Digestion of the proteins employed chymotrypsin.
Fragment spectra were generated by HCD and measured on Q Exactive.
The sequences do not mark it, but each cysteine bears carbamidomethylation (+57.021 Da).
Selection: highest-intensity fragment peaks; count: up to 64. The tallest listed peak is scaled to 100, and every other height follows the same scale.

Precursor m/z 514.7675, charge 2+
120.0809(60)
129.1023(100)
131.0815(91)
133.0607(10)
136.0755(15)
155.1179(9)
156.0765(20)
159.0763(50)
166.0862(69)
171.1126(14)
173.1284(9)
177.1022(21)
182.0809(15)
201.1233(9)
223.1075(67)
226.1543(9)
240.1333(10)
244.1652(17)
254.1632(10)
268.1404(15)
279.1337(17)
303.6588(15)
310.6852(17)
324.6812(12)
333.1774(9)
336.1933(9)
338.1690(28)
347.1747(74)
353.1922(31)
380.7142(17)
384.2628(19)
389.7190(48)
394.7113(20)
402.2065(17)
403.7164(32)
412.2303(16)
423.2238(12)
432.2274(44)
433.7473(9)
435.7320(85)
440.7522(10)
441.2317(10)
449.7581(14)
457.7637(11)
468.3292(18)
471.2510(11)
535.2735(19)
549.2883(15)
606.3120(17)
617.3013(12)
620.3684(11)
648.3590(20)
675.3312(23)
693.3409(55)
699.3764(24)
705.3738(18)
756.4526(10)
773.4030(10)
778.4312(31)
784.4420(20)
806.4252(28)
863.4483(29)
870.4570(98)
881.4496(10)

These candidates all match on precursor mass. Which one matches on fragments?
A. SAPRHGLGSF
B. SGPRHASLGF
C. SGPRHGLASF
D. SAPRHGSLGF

Answer: D, SAPRHGSLGF. Count of matched b and y ions: 14 for A, 15 for B, 8 for C and 20 for D.

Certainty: 0.99
Fragment annotation: 870.4570 y8+, 131.0815 a2+, 435.7320 y8++, 347.1747 b7++, 166.0862 y1+, 223.1075 y2+, 120.0809 immonium F, 693.3409 b7+, 159.0763 b2+, 432.2274 b9++, 403.7164 b8++, 778.4312 a8+, 863.4483 b9+, 806.4252 b8+, 338.1690 b7-H2O++, 675.3312 b7-H2O+, 648.3590 PRHGSL internal, 394.7113 b8-H2O++, 535.2735 PRHGS internal, 606.3120 b6+, 412.2303 b4+, 549.2883 b5+, 303.6588 b6++, 171.1126 LG internal, 617.3013 y6+, 423.2238 y4+, 471.2510 y9++, 773.4030 y7+, 254.1632 PR internal, 336.1933 y3+, 201.1233 SL internal, 173.1284 SL-CO internal